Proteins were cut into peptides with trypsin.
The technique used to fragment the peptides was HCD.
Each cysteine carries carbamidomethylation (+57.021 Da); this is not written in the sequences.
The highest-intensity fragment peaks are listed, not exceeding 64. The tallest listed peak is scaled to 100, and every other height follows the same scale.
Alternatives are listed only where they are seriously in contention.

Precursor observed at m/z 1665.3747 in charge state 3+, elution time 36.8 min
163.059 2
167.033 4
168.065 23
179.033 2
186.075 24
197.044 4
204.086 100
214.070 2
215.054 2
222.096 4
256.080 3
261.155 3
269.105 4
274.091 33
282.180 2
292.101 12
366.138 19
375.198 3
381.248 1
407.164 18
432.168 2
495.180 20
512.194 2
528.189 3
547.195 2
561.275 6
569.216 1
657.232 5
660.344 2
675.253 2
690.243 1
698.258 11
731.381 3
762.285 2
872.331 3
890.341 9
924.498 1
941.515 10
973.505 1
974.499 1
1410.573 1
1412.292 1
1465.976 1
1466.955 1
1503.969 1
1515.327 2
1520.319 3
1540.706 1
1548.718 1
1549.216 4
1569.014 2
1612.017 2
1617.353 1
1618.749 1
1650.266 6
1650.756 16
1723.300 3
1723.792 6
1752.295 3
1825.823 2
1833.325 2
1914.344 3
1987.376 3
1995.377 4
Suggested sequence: MHYDQSQPPYYN[Glycan:HexNAc4Hex4Fuc1NeuAc1]VTAM[Oxidation]NVPIAVWNGGK (prob. 0.90)
Modified residues: an N-glycan of composition HexNAc4Hex4Fuc1NeuAc1 on N12 and oxidation on M16; Calculated monoisotopic mass: 4993.1091 Da; Bond coverage: 13 of 26; Neutral mass: 4993.102 Da; Order not fixed by the main ion series: M1-H2, P8-Y11, N12-V18, P19-I20, G25-K27
Ions assigned:
163.059 2 ?
167.033 4 ?
168.065 23 ox HexNAc-2H2O
179.033 2 ?
186.075 24 ox HexNAc-H2O
197.044 4 ?
204.086 100 ox HexNAc
214.070 2 ?
215.054 2 ?
222.096 4 ?
256.080 3 ?
261.155 3 y3
269.105 4 b2
274.091 33 ox NeuAc-H2O
282.180 2 internal-PIA
292.101 12 ox NeuAc
366.138 19 ox HexHexNAc
375.198 3 y4
381.248 1 internal-VPIA
407.164 18 ?
432.168 2 b3
495.180 20 ?
512.194 2 ox HexHexNAcFuc
528.189 3 ox Hex2HexNAc
547.195 2 b4
561.275 6 y5
569.216 1 ?
657.232 5 ox HexHexNAcNeuAc
660.344 2 y6
675.253 2 b5
690.243 1 ?
698.258 11 ?
731.381 3 y7
762.285 2 b6
872.331 3 b7-H2O
890.341 9 b7
924.498 1 y9-NH3
941.515 10 y9
973.505 1 ?
974.499 1 ?
1410.573 1 b11
1412.292 1 ?
1465.976 1 ?
1466.955 1 ?
1503.969 1 ?
1515.327 2 ?
1520.319 3 ?
1540.706 1 ?
1548.718 1 Y0++
1549.216 4 Y0++ iso1
1569.014 2 ?
1612.017 2 ?
1617.353 1 ?
1618.749 1 ?
1650.266 6 Y1++
1650.756 16 Y1++ iso1
1723.300 3 ?
1723.792 6 ?
1752.295 3 ?
1825.823 2 ?
1833.325 2 ?
1914.344 3 ?
1987.376 3 ?
1995.377 4 ?